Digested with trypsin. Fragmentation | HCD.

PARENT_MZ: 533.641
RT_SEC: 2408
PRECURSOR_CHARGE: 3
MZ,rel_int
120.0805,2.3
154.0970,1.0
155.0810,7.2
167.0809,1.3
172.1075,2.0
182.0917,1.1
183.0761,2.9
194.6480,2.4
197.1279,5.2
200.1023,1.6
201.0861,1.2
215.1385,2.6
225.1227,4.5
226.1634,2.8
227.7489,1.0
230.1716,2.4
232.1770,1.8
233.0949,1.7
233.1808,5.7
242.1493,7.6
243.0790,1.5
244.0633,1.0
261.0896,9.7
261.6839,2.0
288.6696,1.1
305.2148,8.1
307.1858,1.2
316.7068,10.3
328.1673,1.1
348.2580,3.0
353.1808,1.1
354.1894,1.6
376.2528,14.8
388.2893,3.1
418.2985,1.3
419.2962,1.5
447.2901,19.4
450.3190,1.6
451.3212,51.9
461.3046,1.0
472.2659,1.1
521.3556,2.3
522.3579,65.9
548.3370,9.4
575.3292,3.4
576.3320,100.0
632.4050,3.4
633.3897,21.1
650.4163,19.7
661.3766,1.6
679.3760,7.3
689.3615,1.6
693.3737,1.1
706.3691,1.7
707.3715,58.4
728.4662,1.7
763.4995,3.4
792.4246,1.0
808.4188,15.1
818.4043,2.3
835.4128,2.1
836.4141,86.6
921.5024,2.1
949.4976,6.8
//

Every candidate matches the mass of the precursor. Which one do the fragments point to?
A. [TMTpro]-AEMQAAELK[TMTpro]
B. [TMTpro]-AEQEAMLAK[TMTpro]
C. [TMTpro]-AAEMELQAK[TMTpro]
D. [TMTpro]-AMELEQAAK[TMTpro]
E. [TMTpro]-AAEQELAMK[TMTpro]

Best fit: C

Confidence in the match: confident, 99%
Peaks accounted for: 172.1075 [internal QA-CO]; 183.0761 [internal AE-H2O]; 200.1023 [internal QA]; 201.0861 [internal AE]; 226.1634 [y1²⁺]; 233.0949 [internal EM-CO]; 242.1493 [internal LQ]; 243.0790 [internal EM-H2O]; 261.0896 [internal EM]; 261.6839 [y2²⁺]; 305.2148 [intact tag]; 348.2580 [a1]; 376.2528 [b1]; 419.2962 [a2]; 447.2901 [b2]; 451.3212 [y1]; 522.3579 [y2]; 548.3370 [a3]; 576.3320 [b3]; 632.4050 [y3-H2O]; 633.3897 [y3-NH3]; 650.4163 [y3]; 679.3760 [a4]; 689.3615 [b4-H2O]; 707.3715 [b4]; 763.4995 [y4]; 808.4188 [a5]; 818.4043 [b5-H2O]; 836.4141 [b5]; 921.5024 [a6]; 949.4976 [b6]